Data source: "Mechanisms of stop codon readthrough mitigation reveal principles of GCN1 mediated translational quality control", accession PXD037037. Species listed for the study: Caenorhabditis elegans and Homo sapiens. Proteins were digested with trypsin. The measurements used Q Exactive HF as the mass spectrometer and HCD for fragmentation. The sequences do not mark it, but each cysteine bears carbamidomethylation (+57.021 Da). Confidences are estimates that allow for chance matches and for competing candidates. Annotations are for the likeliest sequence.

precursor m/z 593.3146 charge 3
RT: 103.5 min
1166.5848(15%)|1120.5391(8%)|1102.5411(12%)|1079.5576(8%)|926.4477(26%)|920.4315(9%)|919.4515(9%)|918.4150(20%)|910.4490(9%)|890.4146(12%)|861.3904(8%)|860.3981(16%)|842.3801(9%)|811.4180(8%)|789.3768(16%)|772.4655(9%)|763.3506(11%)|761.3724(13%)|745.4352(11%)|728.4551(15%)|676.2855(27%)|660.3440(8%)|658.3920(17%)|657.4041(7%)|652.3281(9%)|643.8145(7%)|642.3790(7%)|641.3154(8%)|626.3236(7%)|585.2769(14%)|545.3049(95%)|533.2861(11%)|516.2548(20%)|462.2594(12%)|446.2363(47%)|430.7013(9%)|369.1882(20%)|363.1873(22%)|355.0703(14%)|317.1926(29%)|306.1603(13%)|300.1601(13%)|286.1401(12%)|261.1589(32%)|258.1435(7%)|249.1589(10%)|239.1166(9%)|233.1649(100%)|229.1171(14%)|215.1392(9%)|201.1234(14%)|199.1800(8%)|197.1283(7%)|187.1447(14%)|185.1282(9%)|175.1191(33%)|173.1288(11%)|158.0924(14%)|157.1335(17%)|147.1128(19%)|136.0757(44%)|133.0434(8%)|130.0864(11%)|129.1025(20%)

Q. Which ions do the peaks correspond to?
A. 136.0757 is immonium Y; 158.0924 is y1-NH3; 173.1288 is SI-CO internal; 175.1191 is y1; 187.1447 is IT-CO internal; 197.1283 is IT-H2O internal; 201.1234 is SI internal; 215.1392 is IT internal; 229.1171 is VE internal; 233.1649 is a2; 239.1166 is TH internal; 261.1589 is b2; 317.1926 is y3; 446.2363 is y4; 545.3049 is y5; 643.8145 is y12-NH3(2+); 652.3281 is y12(2+); 658.3920 is y6; 745.4352 is y7; 919.4515 is b8; 1079.5576 is y10; 1102.5411 is b10-H2O; 1120.5391 is b10; 1166.5848 is y11

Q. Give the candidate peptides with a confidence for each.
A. LFITHSGYNSIVEAAR
Certainty: 0.99

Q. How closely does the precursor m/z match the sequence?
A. That is an error of +3.4 ppm, since the calculated m/z is 593.3126.

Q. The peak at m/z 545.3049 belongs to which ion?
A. The peak at m/z 545.3049 is y5: the last 5 residues (VEAAR), charge 1+.

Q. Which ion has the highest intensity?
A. The peak at m/z 233.1649 belongs to a2, i.e. the first 2 residues (LF), charge 1+, minus CO.